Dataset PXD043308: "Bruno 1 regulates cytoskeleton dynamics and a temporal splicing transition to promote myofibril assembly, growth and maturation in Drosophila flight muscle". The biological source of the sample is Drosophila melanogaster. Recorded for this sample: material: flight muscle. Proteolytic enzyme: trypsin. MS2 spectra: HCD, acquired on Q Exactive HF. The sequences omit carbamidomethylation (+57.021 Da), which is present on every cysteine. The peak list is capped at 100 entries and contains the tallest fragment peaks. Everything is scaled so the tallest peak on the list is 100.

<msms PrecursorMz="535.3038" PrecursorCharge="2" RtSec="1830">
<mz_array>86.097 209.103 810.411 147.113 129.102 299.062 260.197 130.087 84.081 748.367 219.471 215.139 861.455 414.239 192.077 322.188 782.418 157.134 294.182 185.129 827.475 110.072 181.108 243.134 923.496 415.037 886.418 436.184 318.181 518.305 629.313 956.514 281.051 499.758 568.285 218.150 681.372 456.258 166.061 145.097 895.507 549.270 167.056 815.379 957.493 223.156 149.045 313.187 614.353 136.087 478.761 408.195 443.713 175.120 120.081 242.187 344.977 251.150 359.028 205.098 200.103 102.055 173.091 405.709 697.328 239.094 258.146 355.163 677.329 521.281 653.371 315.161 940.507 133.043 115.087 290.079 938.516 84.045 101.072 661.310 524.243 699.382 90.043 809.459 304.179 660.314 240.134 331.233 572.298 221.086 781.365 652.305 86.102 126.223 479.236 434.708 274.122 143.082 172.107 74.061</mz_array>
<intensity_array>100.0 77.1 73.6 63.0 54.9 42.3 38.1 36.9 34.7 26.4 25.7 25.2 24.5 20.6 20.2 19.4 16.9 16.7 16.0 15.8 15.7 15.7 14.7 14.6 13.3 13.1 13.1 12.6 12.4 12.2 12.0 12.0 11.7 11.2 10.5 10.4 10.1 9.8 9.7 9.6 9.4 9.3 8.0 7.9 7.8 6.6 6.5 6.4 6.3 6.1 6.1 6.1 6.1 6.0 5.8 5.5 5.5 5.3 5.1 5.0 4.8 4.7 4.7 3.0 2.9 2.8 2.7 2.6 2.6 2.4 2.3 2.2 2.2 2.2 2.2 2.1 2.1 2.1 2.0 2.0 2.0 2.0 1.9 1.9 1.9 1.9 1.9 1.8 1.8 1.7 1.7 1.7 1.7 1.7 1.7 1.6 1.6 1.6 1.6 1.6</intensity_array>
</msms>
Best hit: IEGRPGAELK
ID confidence: very high
Formula: C46H80N14O15; Monoisotopic mass: 1068.5928 Da; Precursor mass error: +0.3 ppm; Bonds covered: 6 of 9; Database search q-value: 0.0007; Precursor neutral mass: 1068.593 Da; Stretches of unproven order: G3-R4, P5-A7
Annotation: 86.097 (immonium L/I); 810.411 (b8); 147.113 (y1); 129.102 (y1-H2O); 260.197 (y2); 130.087 (y1-NH3); 84.081 (immonium K-NH3); 215.139 (a2); 414.239 (y8^2); 782.418 (a8); 827.475 (y8); 243.134 (b2); 923.496 (b9); 956.514 (y9); 681.372 (b7); 456.258 (b4); 614.353 (y6); 478.761 (y9^2); 242.187 (y2-H2O); 102.055 (immonium E); 405.709 (b8^2); 355.163 (int. PGAE); 653.371 (a7); 84.045 (immonium E-H2O); 809.459 (y8-H2O)
Likely co-fragmented peptide: AHIAQLCEK/2 at m/z 535.28, with 209.103 (b2); 322.188 (b3); 436.184 (y3); 521.281 (b5); 549.270 (y4); 677.329 (y5); 748.367 (y6); 861.455 (y7)